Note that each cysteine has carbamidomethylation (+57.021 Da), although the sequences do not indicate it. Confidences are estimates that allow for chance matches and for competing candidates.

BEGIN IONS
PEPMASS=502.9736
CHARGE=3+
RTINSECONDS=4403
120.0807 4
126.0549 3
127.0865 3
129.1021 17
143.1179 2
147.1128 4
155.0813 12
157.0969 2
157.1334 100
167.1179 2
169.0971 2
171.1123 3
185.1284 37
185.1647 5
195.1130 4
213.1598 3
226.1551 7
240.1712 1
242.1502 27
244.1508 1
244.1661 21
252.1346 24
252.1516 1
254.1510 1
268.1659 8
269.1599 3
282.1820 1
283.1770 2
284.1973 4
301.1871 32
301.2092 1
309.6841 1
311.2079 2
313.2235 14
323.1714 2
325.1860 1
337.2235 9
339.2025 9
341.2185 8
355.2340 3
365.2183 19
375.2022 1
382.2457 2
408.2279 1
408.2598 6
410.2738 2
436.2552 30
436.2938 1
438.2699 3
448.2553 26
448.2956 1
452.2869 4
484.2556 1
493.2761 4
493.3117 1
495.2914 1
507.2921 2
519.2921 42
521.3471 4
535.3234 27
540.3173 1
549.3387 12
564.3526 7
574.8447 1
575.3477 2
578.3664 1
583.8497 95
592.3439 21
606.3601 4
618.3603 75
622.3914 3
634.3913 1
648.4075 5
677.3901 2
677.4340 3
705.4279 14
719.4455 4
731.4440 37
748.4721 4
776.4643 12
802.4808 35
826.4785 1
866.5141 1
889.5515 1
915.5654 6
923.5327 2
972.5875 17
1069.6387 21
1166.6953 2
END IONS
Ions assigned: 147.1128 y1 +K, 244.1661 y2 +P, 301.1871 y3 +G, 448.2553 y4 +F, 519.2921 y5 +A, 618.3603 y6 +V, 309.6841 y6++, 731.4440 y7 +I, 802.4808 y8 +A, 915.5654 y9 +L, 972.5875 y10 +G, 1069.6387 y11 +P, 1166.6953 y12 +P, 583.8497 y12++, 185.1284 b2 +AI, 242.1502 b3 +G, 341.2185 b4 +V, 438.2699 b5 +P, 535.3234 b6 +P, 592.3439 b7 +G, 705.4279 b8 +L, 776.4643 b9 +A, 889.5515 b10 +I, 129.1021 y1-H2O, 226.1551 y2-H2O, 283.1770 y3-H2O, 167.1179 b2-H2O, 157.1334 a2, 313.2235 a4, 410.2738 a5, 564.3526 a7, 677.4340 a8, 748.4721 a9, 127.0865 int PG-CO, 143.1179 int IG-CO, 155.0813 int PG, 157.0969 int GV, 171.1123 int IG, 185.1647 int IV-CO, 195.1130 int PP, 213.1598 int IV, 252.1346 int PPG, 254.1510 int GVP, 268.1659 int PGL, 284.1973 int AIV, 339.2025 int PGLA, 355.2340 int GLAI, 365.2183 int PPGL, 375.2022 int VAFG, 436.2552 int PPGLA, 452.2869 int PGLAI, 549.3387 int PPGLAI, 120.0807 imm(F)
Putative peptide: AIGVPPGLAIVAFGPK
P(correct): 99%
Elemental formula: C73H119N17O17
Cleavages seen: 14 of 15
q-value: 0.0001
Protein match: Aminotransferase class V-fold PLP-dependent enzyme (GQ588_14475, A0A857DK66)
Residues: 197-212
Taxon: Dehalobacter restrictus
Neutral mass: 1505.899 Da
Order not fixed by the main ion series: A1-I2

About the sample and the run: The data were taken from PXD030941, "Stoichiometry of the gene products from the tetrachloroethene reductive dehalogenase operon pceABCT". The sample is from Dehalobacter restrictus. The digestion used trypsin. Instrument and fragmentation method: Orbitrap Exploris 480, HCD.